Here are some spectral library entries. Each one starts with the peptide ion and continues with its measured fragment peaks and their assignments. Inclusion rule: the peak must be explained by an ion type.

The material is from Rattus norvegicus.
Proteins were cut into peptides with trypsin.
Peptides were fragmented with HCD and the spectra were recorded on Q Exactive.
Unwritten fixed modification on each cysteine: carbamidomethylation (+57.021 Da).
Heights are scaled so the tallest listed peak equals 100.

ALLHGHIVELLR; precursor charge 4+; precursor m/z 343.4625
moz:157.134, abundance:32, ion:a2
moz:158.092, abundance:15, ion:y1-NH3
moz:167.094, abundance:8, ion:internal-HG-CO
moz:175.119, abundance:100, ion:y1
moz:185.128, abundance:16, ion:b2
moz:195.088, abundance:27, ion:internal-HG
moz:201.122, abundance:15, ion:internal-VE-CO
moz:229.120, abundance:8, ion:internal-VE
moz:251.151, abundance:10, ion:internal-LH
moz:271.176, abundance:10, ion:y2-NH3
moz:288.203, abundance:70, ion:y2
moz:308.172, abundance:8, ion:internal-LHG
moz:332.145, abundance:9, ion:internal-HGH
moz:401.288, abundance:35, ion:y3
moz:445.228, abundance:13, ion:internal-LHGH
moz:512.319, abundance:15, ion:y4-H2O
moz:530.326, abundance:42, ion:y4
moz:601.356, abundance:18, ion:a6
moz:629.348, abundance:37, ion:b6
Match probability: 0.99

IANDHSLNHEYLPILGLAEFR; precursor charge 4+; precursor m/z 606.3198
moz:143.118, abundance:16, ion:internal-LG-CO
moz:157.134, abundance:4, ion:a2
moz:158.093, abundance:6, ion:y1-NH3
moz:171.113, abundance:10, ion:internal-LG
moz:175.119, abundance:15, ion:y1
moz:183.149, abundance:23, ion:internal-LP-CO
moz:185.129, abundance:5, ion:b2
moz:201.088, abundance:3, ion:internal-AE
moz:211.144, abundance:8, ion:internal-LP
moz:242.150, abundance:3, ion:internal-GLA
moz:305.160, abundance:10, ion:y2-NH3
moz:322.187, abundance:35, ion:y2
moz:381.252, abundance:3, ion:internal-PILG
moz:451.229, abundance:23, ion:y3
moz:522.266, abundance:69, ion:y4
moz:566.262, abundance:25, ion:b10++
moz:635.351, abundance:19, ion:y5
moz:639.285, abundance:3, ion:b11-NH3++
moz:647.793, abundance:36, ion:b11++
moz:692.372, abundance:100, ion:y6
moz:695.330, abundance:4, ion:b12-H2O++
moz:695.830, abundance:4, ion:b12-H2O++ isotope
moz:704.336, abundance:40, ion:b12++
moz:752.863, abundance:13, ion:b13++
moz:805.457, abundance:35, ion:y7
moz:809.404, abundance:6, ion:b14++
moz:1002.478, abundance:3, ion:b9
moz:1131.513, abundance:4, ion:b10
moz:1294.575, abundance:8, ion:b11
moz:1407.659, abundance:16, ion:b12
Match probability: 0.99

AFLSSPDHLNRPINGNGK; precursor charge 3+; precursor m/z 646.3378
moz:147.113, abundance:23, ion:y1
moz:191.118, abundance:100, ion:a2
moz:204.135, abundance:14, ion:y2
moz:219.113, abundance:73, ion:b2
moz:270.145, abundance:17, ion:internal-LSS-H2O
moz:288.155, abundance:8, ion:internal-LSS
moz:375.198, abundance:12, ion:y4
moz:610.334, abundance:8, ion:y11++
moz:699.384, abundance:11, ion:y7
moz:716.376, abundance:13, ion:y13++
moz:803.404, abundance:17, ion:y15++
moz:859.946, abundance:15, ion:y16++
moz:860.452, abundance:19, ion:y16++ isotope
moz:1082.586, abundance:8, ion:y10
Match probability: 0.99

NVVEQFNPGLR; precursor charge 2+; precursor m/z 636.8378
moz:155.082, abundance:10, ion:internal-PG
moz:158.093, abundance:47, ion:y1-NH3
moz:175.119, abundance:53, ion:y1
moz:186.124, abundance:100, ion:a2
moz:214.119, abundance:54, ion:b2
moz:313.186, abundance:19, ion:b3
moz:442.278, abundance:22, ion:y4
moz:556.322, abundance:15, ion:y5
moz:703.388, abundance:29, ion:y6
moz:831.445, abundance:18, ion:y7
moz:960.488, abundance:48, ion:y8
moz:1059.558, abundance:52, ion:y9
Match probability: 0.99